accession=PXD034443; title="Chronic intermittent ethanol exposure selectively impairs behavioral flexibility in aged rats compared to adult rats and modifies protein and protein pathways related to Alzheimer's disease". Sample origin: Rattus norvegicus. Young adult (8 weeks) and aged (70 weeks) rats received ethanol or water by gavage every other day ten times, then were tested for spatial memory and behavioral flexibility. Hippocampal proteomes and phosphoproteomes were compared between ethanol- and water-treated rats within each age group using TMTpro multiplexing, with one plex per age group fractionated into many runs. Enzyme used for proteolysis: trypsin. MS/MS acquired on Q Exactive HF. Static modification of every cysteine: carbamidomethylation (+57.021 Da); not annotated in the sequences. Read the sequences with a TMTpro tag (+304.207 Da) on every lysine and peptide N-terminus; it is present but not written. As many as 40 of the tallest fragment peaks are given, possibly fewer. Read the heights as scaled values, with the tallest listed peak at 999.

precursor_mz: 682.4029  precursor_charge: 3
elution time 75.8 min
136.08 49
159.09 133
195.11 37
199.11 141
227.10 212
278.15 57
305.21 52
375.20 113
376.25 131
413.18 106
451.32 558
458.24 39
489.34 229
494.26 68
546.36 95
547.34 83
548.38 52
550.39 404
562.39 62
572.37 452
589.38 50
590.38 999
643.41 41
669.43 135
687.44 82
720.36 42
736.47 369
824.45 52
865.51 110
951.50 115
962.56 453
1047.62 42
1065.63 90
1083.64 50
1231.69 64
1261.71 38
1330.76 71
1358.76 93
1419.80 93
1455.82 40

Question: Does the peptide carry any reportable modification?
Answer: Negative.

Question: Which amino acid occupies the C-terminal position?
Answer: Lysine, K.

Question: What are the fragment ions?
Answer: 451.32 (y1), 550.39 (y2), 736.47 (y3), 865.51 (y4), 962.56 (y5), 1261.71 (y8), 1358.76 (y9), 1455.82 (y10), 376.25 (b1), 489.34 (b2), 590.38 (b3), 687.44 (b4), 1083.64 (b8), 572.37 (b3-H2O), 669.43 (b4-H2O), 1065.63 (b8-H2O), 562.39 (a3), 195.11 (int. PP), 199.11 (int. TP), 227.10 (int. PE), 413.18 (int. PEW), 494.26 (int. PPPTT), 159.09 (imm(W)), 305.21 (intact tag)

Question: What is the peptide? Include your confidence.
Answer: ALTPPPTTPEWVK - 99%

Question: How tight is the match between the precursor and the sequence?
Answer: The m/z should be 682.4024 in theory, so the error is +0.7 ppm.

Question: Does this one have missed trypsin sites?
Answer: No.